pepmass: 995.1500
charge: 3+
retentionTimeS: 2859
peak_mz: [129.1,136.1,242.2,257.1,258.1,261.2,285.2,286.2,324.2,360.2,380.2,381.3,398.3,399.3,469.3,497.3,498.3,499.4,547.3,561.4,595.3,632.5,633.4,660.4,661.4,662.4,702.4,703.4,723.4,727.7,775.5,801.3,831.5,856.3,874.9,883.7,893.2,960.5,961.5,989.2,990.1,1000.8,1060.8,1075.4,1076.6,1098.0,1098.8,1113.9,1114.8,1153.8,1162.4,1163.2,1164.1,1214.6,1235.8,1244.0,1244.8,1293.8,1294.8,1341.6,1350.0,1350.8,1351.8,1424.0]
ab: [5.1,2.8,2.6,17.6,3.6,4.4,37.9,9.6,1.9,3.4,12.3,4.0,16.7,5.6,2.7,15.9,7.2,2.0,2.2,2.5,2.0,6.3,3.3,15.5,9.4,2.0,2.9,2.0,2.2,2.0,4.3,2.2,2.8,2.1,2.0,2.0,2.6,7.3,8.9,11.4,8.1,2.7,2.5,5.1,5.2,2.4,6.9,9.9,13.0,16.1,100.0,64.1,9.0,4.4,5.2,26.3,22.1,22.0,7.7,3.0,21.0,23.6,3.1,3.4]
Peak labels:
y1-H2O 129.1
imm(Y) 136.1
a2 257.1
y3 261.2
b2 285.2
b3-H2O 380.2
b3-H2O M+1 381.3
b3 398.3
a4 469.3
b4 497.3
b5 660.4
y7 702.4
y8 831.5
y9 960.5
precursor-H2O+++ 989.2
y10 1075.4
y20++ 1113.9
y21-H2O++ 1153.8
y21++ 1162.4
y22++ 1244.0
y23++ 1293.8
y24++ 1350.0
y25++ 1424.0
Top hit: HFIVYPPESAIQ[+0.9840]FSYKDEENGNRGGK
Confidence in the match: very low
Not ruled out: HFIVYPPESAIQFSYKDEEN[+0.9840]GNRGGK - very low; HFIVYPPESAIQFSYKDEENGN[+0.9840]RGGK - very low; HFIVYPPESAIQFSYKDEENGNRGGK selected as M+1 - very low

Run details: Source organism: Mus musculus. Sample details: strain: TX1072 female embryonic stem cell line or derived clone; material: embryonic stem cell nuclear extract; extract: anti-FLAG immunoprecipitation, on-bead digest. The protease here was trypsin. Acquisition details: instrument Orbitrap Fusion, fragmentation HCD. Expect fragment mass errors of up to 0.5 m/z.